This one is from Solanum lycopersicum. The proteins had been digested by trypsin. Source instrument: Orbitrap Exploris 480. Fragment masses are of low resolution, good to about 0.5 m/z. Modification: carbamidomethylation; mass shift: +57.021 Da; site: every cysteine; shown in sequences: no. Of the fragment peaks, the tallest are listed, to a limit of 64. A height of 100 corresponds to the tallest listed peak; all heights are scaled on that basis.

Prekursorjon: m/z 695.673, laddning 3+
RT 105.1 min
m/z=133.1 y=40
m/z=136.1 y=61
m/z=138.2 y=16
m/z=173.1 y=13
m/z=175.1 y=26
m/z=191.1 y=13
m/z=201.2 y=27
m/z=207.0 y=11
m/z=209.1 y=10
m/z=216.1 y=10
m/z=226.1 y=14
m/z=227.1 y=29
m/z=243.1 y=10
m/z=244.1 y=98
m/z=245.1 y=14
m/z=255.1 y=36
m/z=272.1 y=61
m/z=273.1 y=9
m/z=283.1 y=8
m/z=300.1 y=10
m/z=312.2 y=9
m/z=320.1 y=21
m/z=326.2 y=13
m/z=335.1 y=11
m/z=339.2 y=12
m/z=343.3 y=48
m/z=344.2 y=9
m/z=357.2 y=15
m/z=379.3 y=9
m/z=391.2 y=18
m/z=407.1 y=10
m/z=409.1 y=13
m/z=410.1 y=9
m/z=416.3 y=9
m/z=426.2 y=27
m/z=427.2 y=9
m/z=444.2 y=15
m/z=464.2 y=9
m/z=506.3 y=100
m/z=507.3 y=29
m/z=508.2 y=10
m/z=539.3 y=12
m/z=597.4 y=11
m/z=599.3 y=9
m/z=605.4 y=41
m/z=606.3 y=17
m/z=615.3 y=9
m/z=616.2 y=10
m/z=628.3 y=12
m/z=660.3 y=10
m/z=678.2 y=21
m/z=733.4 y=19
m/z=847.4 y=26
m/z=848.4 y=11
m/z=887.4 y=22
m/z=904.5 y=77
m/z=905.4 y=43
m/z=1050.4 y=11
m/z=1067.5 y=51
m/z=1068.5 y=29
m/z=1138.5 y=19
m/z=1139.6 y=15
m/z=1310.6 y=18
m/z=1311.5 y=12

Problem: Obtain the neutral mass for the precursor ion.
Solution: 2083.997 Da, from (m/z − 1.00728) × 3.

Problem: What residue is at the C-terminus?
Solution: That is arginine (R).

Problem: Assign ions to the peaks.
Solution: 175.1 -> y1 +R; 272.1 -> y2 +P; 343.3 -> y3 +A; 506.3 -> y4 +Y; 605.4 -> y5 +V; 733.4 -> y6 +Q; 847.4 -> y7 +N; 904.5 -> y8 +G; 1067.5 -> y9 +Y; 1138.5 -> y10 +A; 1310.6 -> y12 +GD; 244.1 -> b2 +DQ; 357.2 -> b3 +I; 444.2 -> b4 +S; 628.3 -> b6 +LA; 255.1 -> y2-NH3; 326.2 -> y3-NH3; 887.4 -> y8-NH3; 226.1 -> b2-H2O; 227.1 -> b2-NH3; 339.2 -> b3-H2O; 426.2 -> b4-H2O; 539.3 -> b5-H2O; 216.1 -> a2; 136.1 -> imm. Y; 507.3 -> y4 iso1; 606.3 -> y5 iso1; 848.4 -> y7 iso1; 905.4 -> y8 iso1; 1068.5 -> y9 iso1; 1139.6 -> y10 iso1; 1311.5 -> y12 iso1

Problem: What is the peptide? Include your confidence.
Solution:
  DQISLAFGDAYGNQVYAPR - 99%

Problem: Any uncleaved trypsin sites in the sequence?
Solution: None.

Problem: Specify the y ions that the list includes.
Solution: y1, y2, y3, y4, y5, y6, y7, y8, y9, y10 and y12.